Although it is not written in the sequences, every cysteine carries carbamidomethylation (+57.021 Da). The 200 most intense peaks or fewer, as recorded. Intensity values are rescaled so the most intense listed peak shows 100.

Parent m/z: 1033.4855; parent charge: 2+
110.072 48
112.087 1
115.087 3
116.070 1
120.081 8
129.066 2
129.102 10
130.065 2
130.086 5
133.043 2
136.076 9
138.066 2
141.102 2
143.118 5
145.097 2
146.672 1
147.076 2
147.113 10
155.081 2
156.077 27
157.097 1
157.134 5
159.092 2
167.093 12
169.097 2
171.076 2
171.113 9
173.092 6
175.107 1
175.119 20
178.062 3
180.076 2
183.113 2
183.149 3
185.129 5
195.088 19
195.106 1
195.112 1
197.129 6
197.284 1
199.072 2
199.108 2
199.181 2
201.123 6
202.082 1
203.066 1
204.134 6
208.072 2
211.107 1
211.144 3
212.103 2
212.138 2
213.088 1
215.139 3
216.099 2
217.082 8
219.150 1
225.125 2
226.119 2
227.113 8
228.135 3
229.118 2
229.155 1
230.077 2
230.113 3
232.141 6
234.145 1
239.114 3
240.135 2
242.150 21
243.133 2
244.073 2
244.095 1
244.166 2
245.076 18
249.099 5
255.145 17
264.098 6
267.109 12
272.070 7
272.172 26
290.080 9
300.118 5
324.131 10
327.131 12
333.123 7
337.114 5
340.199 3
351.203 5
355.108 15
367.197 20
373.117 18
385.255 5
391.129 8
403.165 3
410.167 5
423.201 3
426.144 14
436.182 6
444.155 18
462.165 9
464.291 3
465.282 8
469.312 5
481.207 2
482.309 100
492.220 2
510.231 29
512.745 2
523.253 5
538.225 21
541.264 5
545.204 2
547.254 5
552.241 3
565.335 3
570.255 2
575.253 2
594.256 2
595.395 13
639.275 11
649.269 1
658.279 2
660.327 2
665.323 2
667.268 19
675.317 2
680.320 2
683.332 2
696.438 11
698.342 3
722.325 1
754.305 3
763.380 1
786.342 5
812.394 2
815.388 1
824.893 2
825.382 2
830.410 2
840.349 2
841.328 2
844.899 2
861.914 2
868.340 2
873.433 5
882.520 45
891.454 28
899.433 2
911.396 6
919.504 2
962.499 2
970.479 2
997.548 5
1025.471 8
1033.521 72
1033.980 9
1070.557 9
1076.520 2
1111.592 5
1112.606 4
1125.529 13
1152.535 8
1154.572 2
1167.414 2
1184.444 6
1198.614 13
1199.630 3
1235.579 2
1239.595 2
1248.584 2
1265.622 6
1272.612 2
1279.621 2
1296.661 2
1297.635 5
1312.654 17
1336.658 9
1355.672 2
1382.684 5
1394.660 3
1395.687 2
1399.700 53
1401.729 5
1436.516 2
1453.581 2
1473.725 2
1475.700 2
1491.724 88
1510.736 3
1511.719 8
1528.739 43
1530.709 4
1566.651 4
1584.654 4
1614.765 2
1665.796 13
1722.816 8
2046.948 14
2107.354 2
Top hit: DEVGHESNSNDWTIPLPR (confidence 99%)
Modified residues: none
Chemical formula: C88H132N26O32
Calculated mass: 2064.9501 Da
Mass error: +3.1 ppm
Intensity explained: 47%
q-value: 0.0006
Protein's organism: Spodoptera frugiperda
Neutral mass: 2064.956 Da
Peak labels:
| m/z | ion |
|---|---|
| 110.07 | immonium H |
| 112.09 | immonium R-NH3 |
| 129.10 | int VG-CO |
| 157.10 | int VG |
| 159.09 | immonium W |
| 167.09 | int GH-CO |
| 175.12 | y1 |
| 183.15 | int IP-CO |
| 195.09 | int GH |
| 197.13 | int TI-H2O |
| 201.12 | int EV-CO |
| 202.08 | int SN |
| 211.11 | int EV-H2O |
| 211.14 | int IP |
| 215.14 | int TI |
| 217.08 | a2 |
| 229.12 | int EV |
| 230.08 | int ND |
| 239.11 | int HE-CO |
| 245.08 | b2 |
| 249.10 | int HE-H2O |
| 255.15 | y2-NH3 |
| 267.11 | int HE |
| 272.17 | y2 |
| 324.13 | int GHE |
| 385.26 | y3 |
| 403.17 | int DWT |
| 423.20 | int EVGH |
| 465.28 | y4-NH3 |
| 482.31 | y4 |
| 510.23 | a5 |
| 538.23 | b5 |
| 595.40 | y5 |
| 639.28 | a6 |
| 667.27 | b6 |
| 696.44 | y6 |
| 754.31 | b7 |
| 824.89 | y14-NH3 2+ |
| 840.35 | a8 |
| 861.91 | y15 2+ |
| 868.34 | b8 |
| 882.52 | y7 |
| 997.55 | y8 |
| 1111.59 | y9 |
| 1167.41 | b11-NH3 |
| 1184.44 | b11 |
| 1198.61 | y10 |
| 1312.65 | y11 |
| 1382.68 | y12-NH3 |
| 1399.70 | y12 |
| 1510.74 | y13-H2O |
| 1511.72 | y13-NH3 |
| 1528.74 | y13 |
| 1566.65 | b14-H2O |
| 1584.65 | b14 |
| 1665.80 | y14 |
| 1722.82 | y15 |

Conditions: Species listed for the study: Spodoptera frugiperda and Trichoplusia ni. The sample: strain: Sf21; material: cells; extract: tryptic peptides, high pH reversed-phase prefractionated; method: MaxQuant Andromeda peak list, HCD FTMS. The enzyme used for digestion was trypsin. Processing: isotope clusters collapsed and converted to charge 1; other peaks left as measured.